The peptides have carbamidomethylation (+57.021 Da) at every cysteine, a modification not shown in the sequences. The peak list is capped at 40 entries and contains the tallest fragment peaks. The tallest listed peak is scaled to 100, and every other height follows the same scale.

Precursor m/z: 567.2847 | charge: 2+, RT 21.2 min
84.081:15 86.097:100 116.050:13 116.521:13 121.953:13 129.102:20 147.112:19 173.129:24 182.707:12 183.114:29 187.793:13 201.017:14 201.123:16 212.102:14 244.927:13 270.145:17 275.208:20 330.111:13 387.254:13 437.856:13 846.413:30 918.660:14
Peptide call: LSSPNGGMDKK, 0.90
PTMs: none; Elemental formula: C46H80N14O17S; Calculated mass: 1132.5547 Da; Bonds covered: 4 of 10; Protein match: 60S ribosomal protein L7 (CHLRE_12g537800v5, A0A2K3D598); Location: 204-214; Protein's organism: Chlamydomonas reinhardtii; Order not shown by the fragments: L1-S2, P4-D9
Interpreted peaks: 84.081 -> imm. K-NH3 | 86.097 -> imm. L/I | 129.102 -> y1-H2O | 147.112 -> y1 | 173.129 -> a2 | 183.114 -> b2-H2O | 201.123 -> b2 | 212.102 -> PN internal | 270.145 -> b3-H2O | 275.208 -> y2 | 846.413 -> y8

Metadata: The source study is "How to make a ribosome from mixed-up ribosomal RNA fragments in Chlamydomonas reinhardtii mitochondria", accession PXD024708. The biological material was derived from Chlamydomonas reinhardtii. The sample was digested using trypsin. Source instrument: Q Exactive.